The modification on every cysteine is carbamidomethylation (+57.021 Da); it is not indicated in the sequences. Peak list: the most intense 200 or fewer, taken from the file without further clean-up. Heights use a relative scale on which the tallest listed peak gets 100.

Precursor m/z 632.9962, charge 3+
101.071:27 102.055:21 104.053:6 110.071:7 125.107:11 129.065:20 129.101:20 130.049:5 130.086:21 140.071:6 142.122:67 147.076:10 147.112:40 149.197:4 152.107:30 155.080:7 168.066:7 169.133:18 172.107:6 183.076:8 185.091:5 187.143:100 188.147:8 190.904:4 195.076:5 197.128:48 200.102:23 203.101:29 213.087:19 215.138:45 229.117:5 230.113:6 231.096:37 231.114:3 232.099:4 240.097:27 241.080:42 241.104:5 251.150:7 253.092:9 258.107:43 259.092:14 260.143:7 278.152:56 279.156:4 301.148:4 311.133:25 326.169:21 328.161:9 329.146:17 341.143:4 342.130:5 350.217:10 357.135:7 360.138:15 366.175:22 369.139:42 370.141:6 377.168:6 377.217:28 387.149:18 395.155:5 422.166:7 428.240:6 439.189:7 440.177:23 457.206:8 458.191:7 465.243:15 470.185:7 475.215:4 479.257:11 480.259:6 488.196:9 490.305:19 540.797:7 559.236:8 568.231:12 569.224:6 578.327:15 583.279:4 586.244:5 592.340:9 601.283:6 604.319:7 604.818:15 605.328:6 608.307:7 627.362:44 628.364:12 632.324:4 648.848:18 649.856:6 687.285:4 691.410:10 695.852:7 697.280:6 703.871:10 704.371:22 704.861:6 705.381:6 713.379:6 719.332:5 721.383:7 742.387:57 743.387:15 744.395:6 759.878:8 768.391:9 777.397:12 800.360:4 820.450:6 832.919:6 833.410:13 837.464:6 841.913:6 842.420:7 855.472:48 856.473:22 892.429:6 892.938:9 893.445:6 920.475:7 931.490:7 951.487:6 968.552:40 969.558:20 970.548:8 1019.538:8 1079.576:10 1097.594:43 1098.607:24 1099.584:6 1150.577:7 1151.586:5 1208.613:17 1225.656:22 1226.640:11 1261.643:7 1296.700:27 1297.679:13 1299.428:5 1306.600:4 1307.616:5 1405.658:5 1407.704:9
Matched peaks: 101.071 (imm(Q)), 102.055 (imm(E)), 104.053 (imm(M)), 110.071 (imm(H)), 129.101 (y1-H2O+), 130.086 (y1-NH3+), 147.112 (y1+), 172.107 (int QA-CO), 187.143 (a2+), 188.147 (a2+ isotope), 197.128 (b2-H2O+), 200.102 (int QA), 203.101 (int TE-CO), 213.087 (int TE-H2O), 215.138 (b2+), 229.117 (int ID), 230.113 (int EQ-CO), 231.096 (int TE), 231.114 (int VM), 232.099 (int TE isotope), 240.097 (int EQ-H2O), 241.080 (int EE-H2O), 251.150 (int HL), 253.092 (int DH), 258.107 (int EQ), 259.092 (int EE), 260.143 (y2-H2O+), 278.152 (y2+), 279.156 (y2+ isotope), 311.133 (int EQA-H2O), 326.169 (b3-H2O+), 328.161 (int QAQ), 329.146 (int EQA), 342.130 (int TEE-H2O), 350.217 (int HLV), 360.138 (int TEE), 366.175 (int IDH), 369.139 (int EEQ-H2O), 370.141 (int EEQ-H2O isotope), 377.217 (y3+), 387.149 (int EEQ), 428.240 (y7++), 465.243 (int DHLV), 479.257 (int LIDH), 480.259 (int LIDH isotope), 488.196 (int TEEQ), 490.305 (y4+), 601.283 (b5+), 604.319 (y10-H2O++), 604.818 (y10-NH3++), 627.362 (y5+), 628.364 (y5+ isotope), 648.848 (y11++), 703.871 (y12-H2O++), 704.371 (y12-NH3++), 742.387 (y6+), 743.387 (y6+ isotope), 744.395 (y6+ 2nd isotope), 768.391 (y13-H2O++), 777.397 (y13++), 832.919 (y14-H2O++), 833.410 (y14-NH3++), 837.464 (y7-H2O+), 841.913 (y14++), 842.420 (y14++ isotope), 855.472 (y7+), 856.473 (y7+ isotope), 968.552 (y8+), 969.558 (y8+ isotope), 1079.576 (y9-H2O+), 1097.594 (y9+), 1208.613 (y10-NH3+), 1225.656 (y10+), 1296.700 (y11+)
Matches: {"LTEEQAQELIDHLVMK": "very high"}
Mods: none | Cleavages seen: 13 of 15 | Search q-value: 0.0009 | Observed mass: 1895.967 Da

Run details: enzyme=trypsin. The measurements were made on Q Exactive HF-X.